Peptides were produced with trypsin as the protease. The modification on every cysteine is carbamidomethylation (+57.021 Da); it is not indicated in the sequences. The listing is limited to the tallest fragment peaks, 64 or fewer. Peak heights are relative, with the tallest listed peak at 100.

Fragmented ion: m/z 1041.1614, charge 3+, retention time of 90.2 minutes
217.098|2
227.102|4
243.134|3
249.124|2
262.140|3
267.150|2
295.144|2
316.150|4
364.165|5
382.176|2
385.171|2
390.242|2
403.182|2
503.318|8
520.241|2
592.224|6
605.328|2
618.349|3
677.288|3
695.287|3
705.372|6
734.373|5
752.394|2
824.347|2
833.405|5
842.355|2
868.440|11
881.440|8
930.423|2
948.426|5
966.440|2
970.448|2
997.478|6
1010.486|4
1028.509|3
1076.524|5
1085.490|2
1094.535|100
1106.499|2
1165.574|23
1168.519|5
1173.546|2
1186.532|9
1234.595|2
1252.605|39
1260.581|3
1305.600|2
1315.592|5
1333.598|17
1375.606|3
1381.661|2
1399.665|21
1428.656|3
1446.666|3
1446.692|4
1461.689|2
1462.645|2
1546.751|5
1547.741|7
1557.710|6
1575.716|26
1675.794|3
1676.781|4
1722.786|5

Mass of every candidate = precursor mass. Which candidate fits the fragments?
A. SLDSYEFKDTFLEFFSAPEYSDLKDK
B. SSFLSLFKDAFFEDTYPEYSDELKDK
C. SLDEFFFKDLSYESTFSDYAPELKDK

Option A.

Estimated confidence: 99%
Ions assigned:
227.10: PE internal
243.13: LE internal
249.12: TF internal
262.14: y2
267.15: FF-CO internal
295.14: FF internal
316.15: b3
364.17: FFS-H2O internal
382.18: FFS internal
385.17: b4-H2O
403.18: b4
503.32: y4
520.24: EFKD internal
592.22: PEYSD internal
618.35: y5
677.29: b6-H2O
695.29: b6
705.37: y6
824.35: b7-H2O
842.36: b7
868.44: y7
970.45: b8
997.48: y8
1010.49: y17-NH3 2+
1076.52: y18 2+
1085.49: b9
1094.54: y9
1165.57: y10
1168.52: b10-H2O
1186.53: b10
1234.60: y11-H2O
1252.61: y11
1305.60: a11
1315.59: b11-H2O
1333.60: b11
1381.66: y12-H2O
1399.67: y12
1428.66: b12-H2O
1446.67: b12
1546.75: y13
1557.71: b13-H2O
1575.72: b13
1675.79: y14
1722.79: b14